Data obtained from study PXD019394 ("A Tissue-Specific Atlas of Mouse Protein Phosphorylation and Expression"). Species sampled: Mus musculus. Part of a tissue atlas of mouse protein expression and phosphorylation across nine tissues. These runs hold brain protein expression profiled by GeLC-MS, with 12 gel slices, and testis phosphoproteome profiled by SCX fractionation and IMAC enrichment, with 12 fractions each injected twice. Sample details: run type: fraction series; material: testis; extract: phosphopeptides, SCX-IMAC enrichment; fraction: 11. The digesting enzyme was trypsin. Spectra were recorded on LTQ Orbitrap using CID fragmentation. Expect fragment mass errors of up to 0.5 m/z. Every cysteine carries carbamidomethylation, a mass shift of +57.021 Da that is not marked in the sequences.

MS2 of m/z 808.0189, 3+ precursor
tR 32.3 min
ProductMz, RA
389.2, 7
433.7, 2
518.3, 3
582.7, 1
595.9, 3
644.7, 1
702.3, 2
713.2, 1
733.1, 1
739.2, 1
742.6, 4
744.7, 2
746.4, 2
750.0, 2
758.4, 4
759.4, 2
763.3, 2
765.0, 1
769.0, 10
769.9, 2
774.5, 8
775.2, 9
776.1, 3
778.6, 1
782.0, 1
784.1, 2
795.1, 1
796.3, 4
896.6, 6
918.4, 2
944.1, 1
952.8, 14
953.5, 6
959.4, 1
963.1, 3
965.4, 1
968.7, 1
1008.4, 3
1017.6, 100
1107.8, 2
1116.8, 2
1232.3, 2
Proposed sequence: RQSARPST(+79.97)PEPDCTQLEPTGD, possible, 50% / RQSARPS(+79.97)TPEPDCTQLEPTGD, unlikely, 30% / RQS(+79.97)ARPSTPEPDCTQLEPTGD, unlikely, 20%
Positional isomers that this scan does not fully resolve.
Protein match: TBC1 domain family member 1 (Tbc1d1, Q60949) | Protein positions: 1235-1255 | Neutral mass: 2421.035 Da
Identified fragments under the best match:
- 389.2: y4
- 518.3: y5 +E
- 896.6: b15++
- 952.8: b16++ +L
- 1017.6: b17++ +E
- 1107.8: b19-H2O++
- 775.2: prec-H3PO4+++